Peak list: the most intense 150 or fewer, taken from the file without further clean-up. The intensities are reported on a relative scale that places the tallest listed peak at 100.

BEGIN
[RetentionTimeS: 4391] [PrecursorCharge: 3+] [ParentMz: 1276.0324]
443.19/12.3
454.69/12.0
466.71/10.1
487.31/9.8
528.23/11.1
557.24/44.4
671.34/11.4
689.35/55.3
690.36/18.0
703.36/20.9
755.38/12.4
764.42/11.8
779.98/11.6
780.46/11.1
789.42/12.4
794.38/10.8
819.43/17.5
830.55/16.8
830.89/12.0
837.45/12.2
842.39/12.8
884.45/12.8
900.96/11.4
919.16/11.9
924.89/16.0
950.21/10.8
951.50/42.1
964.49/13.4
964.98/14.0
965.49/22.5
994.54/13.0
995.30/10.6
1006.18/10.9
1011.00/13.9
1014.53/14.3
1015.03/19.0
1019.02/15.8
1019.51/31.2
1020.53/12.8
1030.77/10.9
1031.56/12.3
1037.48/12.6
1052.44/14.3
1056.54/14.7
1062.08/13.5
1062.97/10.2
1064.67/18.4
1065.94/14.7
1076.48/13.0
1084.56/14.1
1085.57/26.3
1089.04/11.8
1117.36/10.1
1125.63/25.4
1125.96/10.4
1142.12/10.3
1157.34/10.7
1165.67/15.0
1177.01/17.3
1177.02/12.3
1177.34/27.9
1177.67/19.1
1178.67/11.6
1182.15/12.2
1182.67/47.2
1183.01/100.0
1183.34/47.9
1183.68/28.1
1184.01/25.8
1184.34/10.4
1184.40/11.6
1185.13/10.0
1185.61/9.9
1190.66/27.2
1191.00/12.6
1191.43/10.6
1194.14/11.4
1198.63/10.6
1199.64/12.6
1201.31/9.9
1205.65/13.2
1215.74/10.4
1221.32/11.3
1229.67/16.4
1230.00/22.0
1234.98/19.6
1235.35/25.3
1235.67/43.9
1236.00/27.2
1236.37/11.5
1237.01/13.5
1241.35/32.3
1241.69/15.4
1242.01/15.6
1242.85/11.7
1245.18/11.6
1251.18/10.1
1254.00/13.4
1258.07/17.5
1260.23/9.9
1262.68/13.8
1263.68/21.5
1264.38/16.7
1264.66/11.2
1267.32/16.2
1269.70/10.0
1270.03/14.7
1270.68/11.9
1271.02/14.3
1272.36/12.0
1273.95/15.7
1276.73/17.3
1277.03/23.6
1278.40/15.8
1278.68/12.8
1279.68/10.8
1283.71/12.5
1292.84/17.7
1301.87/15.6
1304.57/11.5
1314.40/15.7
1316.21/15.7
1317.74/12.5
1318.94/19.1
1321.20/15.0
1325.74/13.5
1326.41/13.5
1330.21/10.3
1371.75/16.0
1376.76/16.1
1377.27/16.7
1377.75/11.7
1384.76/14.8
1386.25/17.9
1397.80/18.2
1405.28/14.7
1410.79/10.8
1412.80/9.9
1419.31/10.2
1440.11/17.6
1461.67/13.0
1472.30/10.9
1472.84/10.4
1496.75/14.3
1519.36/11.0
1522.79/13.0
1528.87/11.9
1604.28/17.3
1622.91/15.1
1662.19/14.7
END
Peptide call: LLAHVRPPVSKSGSHTVAVM(ox)NVGAPAAGMNAAVRSTVR via the M+1 peak
Match probability: 0.35
Other candidates: LLAHVRPPVSKSGSHTVAVMNVGAPAAGM(ox)NAAVRSTVR via the M+1 peak [0.25]; anything else [0.40]
The doubt is over which residue is modified.
Annotation (first sequence):
884.45 → b8 or b17++
951.50 → b29+++
994.54 → y20++
1177.67 → b23++
1198.63 → y24++ or b11
1270.68 → y26++
1314.40 → y27++
1519.36 → b31++
1528.87 → y16

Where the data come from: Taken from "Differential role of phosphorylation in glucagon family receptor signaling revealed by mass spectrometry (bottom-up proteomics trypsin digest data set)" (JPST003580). The biological source of the sample is Homo sapiens. FreeStyle 293-F lysates; anti-FLAG (or streptavidin) enrichment on AssayMap Bravo; reduction, alkylation, trypsin/Lys-C digest; nanoElute C18 80 min gradient on timsTOF Pro, DDA-PASEF and DIA-PASEF; Mascot search and Skyline quantification. Sample conditions: strain: FreeStyle 293-F; material: cells; treatment: vehicle (DMSO); time: 10 min. Proteins were subjected to digestion with trypsin. Low-resolution MS/MS; allow 0.5 m/z on fragment masses.